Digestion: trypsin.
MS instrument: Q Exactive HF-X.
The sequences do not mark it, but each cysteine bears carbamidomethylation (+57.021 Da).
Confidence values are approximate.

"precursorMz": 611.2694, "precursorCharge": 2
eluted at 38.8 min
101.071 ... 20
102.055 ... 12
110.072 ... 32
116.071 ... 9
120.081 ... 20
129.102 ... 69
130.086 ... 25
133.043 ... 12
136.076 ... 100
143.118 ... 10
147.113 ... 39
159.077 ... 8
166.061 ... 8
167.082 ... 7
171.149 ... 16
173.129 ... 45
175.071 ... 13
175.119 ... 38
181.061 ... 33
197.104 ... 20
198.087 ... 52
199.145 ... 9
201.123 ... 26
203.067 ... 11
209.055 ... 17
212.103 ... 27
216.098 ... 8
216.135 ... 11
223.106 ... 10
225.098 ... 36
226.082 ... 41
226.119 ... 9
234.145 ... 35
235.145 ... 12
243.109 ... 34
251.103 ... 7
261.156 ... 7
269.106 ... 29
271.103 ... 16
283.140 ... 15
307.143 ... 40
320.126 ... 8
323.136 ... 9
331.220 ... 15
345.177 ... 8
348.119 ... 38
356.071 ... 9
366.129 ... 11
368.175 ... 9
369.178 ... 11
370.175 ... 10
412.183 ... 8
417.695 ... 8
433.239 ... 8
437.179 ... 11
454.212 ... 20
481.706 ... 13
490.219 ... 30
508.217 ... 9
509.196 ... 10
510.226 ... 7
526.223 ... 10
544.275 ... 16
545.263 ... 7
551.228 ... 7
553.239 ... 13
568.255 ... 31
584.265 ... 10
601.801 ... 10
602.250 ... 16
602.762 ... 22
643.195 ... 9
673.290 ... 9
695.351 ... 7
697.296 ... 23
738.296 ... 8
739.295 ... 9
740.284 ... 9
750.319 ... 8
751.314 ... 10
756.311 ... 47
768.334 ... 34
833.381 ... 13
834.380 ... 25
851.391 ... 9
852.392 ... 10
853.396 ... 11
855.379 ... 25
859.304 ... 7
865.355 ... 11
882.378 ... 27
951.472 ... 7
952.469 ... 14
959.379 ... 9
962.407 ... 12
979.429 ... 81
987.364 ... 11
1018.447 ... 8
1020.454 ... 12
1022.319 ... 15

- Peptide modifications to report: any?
  No reportable modification.

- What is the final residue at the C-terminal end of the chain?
  Lysine, i.e. K.

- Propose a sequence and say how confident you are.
  1) QNPNAENFCK (99%)

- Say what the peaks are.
  147.11 -> y1+, 307.14 -> y2+, 568.26 -> y4+, 697.30 -> y5+, 882.38 -> y7+, 979.43 -> y8+, 490.22 -> y8++, 243.11 -> b2+, 768.33 -> b7+, 129.10 -> y1-H2O+, 130.09 -> y1-NH3+, 551.23 -> y4-NH3+, 865.36 -> y7-NH3+, 962.41 -> y8-NH3+, 481.71 -> y8-NH3++, 225.10 -> b2-H2O+, 226.08 -> b2-NH3+, 323.14 -> b3-NH3+, 437.18 -> b4-NH3+, 508.22 -> b5-NH3+, 750.32 -> b7-H2O+, 101.07 -> a1+, 602.76 -> prec-NH3++, 283.14 -> internal PNA, 412.18 -> internal PNAE, 526.22 -> internal PNAEN, 673.29 -> internal PNAENF, 102.06 -> Imm-E, 120.08 -> Imm-F, 133.04 -> Imm-C(cam)